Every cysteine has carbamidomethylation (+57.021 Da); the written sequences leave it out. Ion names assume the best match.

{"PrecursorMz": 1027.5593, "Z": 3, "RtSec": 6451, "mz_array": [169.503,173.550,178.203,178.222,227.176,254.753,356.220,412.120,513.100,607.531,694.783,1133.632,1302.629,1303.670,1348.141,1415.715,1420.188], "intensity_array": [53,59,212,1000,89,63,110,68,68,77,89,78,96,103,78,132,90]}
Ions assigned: y9 at 1302.629; y10 at 1415.715; b2 at 227.176; b3 at 356.220
Peptide matches:
- IIELLNVTELTQNALINDELVEWK[GG]R | 0.60
Neutral mass: 3079.656 Da

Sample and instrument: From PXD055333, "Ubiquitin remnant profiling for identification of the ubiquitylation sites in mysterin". The sample derives from Homo sapiens. Recorded for this sample: strain: HEK293T; material: cells; genotype: mysterin RING finger and RZ finger mutant (H4014N/H4509A) overexpression; extract: K-ε-GG ubiquitin remnant peptide enrichment. Proteins were cut into peptides with trypsin. Fragmentation was carried out by HCD, with Orbitrap Fusion Lumos as the instrument.